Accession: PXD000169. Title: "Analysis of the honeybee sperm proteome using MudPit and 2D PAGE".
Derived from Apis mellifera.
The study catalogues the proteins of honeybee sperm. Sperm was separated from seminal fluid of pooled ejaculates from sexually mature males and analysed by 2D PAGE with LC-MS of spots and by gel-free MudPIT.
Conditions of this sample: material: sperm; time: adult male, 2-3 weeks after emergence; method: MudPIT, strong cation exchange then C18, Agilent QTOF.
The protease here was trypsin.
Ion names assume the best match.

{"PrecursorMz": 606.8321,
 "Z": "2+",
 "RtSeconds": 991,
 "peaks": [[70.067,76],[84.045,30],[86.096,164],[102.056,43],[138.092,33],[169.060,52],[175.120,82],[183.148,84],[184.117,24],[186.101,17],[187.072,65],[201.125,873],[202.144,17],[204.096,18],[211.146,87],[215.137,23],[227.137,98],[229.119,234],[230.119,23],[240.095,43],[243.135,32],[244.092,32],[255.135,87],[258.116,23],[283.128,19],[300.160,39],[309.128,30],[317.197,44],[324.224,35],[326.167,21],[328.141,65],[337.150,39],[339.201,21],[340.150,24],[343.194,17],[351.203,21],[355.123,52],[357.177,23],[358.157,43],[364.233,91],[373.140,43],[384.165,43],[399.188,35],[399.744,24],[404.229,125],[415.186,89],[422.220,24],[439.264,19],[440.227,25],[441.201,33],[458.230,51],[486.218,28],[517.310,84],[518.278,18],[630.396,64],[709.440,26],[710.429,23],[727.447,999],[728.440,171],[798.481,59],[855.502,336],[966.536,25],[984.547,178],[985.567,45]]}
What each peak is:
y1: 175.12
y3: 317.20
y4: 404.23
y5: 517.31
y6: 630.40
y7: 727.45
y7++: 364.23
y8: 798.48
y8++: 399.74
y9: 855.50
y10: 984.55
b2: 229.12
b3: 358.16
b4: 415.19
b5: 486.22
y3-NH3: 300.16
y7-H2O: 709.44
y7-NH3: 710.43
y10-H2O: 966.54
b3-H2O: 340.15
a2: 201.13
a5: 458.23
EG-H2O internal: 169.06
PL-CO internal: 183.15
EG internal: 187.07
PL internal: 211.15
LE-CO internal: 215.14
LE internal: 243.14
PLL internal: 324.22
GAPL internal: 339.20
LSAA internal: 343.19
P immonium: 70.07
E-H2O immonium: 84.05
L/I immonium: 86.10
E immonium: 102.06
b2 13C: 230.12
y7 13C: 728.44
y10 13C: 985.57
Candidate sequences:
- DLEGAPLLSAAR: highly likely
Monoisotopic mass: 1211.6510 Da | Precursor mass error: -1.1 ppm | Explained intensity: 83% | Bond coverage: 9 of 11 | Observed mass: 1211.650 Da